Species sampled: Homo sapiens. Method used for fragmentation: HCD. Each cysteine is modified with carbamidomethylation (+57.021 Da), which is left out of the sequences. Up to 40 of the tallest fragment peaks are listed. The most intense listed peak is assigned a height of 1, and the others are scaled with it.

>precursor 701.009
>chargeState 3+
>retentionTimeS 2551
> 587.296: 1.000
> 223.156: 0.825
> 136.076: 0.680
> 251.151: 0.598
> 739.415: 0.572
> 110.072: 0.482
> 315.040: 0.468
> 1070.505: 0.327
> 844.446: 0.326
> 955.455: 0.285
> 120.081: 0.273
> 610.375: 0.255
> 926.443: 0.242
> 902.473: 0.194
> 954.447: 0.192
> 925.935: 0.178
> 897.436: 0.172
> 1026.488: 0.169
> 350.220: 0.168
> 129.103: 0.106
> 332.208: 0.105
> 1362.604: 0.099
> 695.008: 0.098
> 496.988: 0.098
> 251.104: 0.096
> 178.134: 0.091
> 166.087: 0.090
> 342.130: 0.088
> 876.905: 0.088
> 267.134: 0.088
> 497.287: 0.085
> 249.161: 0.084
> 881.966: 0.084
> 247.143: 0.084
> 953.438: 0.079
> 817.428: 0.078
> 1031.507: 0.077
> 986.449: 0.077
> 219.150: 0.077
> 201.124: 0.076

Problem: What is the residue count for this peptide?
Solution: Residue count: 17.

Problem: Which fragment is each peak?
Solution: y1 +F 166.087, y2 +T 267.134, y9 1070.505, y11 +YE 1362.604, y15^2 925.935, b2 +HI 251.151, b3 +V 350.220, b4 +F 497.287, b5 +L 610.375, b6 +E 739.415, b7 +Y 902.473, b8 +E 1031.507, b3-H2O 332.208, a2 223.156, precursor-H2O^3 695.008, internal-VF-CO 219.150, internal-VF 247.143, immonium H 110.072, immonium F 120.081, immonium Y 136.076, y15^2 iso1 926.443

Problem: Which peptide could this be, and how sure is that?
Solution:
1. HIVFLEYESSEKEKDTF (0.99)

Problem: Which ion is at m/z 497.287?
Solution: Ion b4 is the peak at m/z 497.287: the first 4 residues (HIVF), charge 1+.